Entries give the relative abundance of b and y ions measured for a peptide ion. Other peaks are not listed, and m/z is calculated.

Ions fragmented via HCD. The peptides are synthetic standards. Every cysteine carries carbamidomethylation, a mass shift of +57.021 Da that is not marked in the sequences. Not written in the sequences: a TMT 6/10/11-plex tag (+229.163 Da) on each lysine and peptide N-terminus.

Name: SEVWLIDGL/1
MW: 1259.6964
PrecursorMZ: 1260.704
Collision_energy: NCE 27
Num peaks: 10
317.202 4 b1
417.234 2 y4
446.245 19 b2
545.313 56 b3
716.398 3 y6
731.393 63 b4
844.477 100 b5
957.561 81 b6
1072.588 90 b7
1129.609 17 b8

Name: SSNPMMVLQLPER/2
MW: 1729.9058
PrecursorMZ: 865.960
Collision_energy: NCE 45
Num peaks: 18
175.119 59 y1
304.162 3 y2
317.202 36 b1
401.214 27 y3
404.234 29 b2
514.298 10 y4
518.277 100 b3
615.330 17 b4
642.357 4 y5
746.370 55 b5
755.441 6 y6
854.509 4 y7
877.411 36 b6
976.479 12 b7
985.550 4 y8
1089.563 3 b8
1116.590 2 y9
1213.643 6 y10

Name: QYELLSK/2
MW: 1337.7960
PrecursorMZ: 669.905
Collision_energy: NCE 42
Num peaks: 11
358.229 100 b1
376.276 25 y1
463.308 32 y2
521.292 38 b2
576.392 14 y3
650.335 86 b3
689.476 11 y4
763.419 21 b4
818.518 5 y5
876.503 5 b5
981.582 7 y6

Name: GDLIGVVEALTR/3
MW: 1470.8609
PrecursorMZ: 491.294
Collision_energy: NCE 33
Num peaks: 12
175.119 5 y1
276.167 12 y2
389.251 14 y3
402.219 30 b2
460.288 41 y4
515.303 65 b3
589.330 67 y5
628.387 15 b4
685.408 100 b5
688.399 50 y6
784.477 37 b6
844.489 32 y8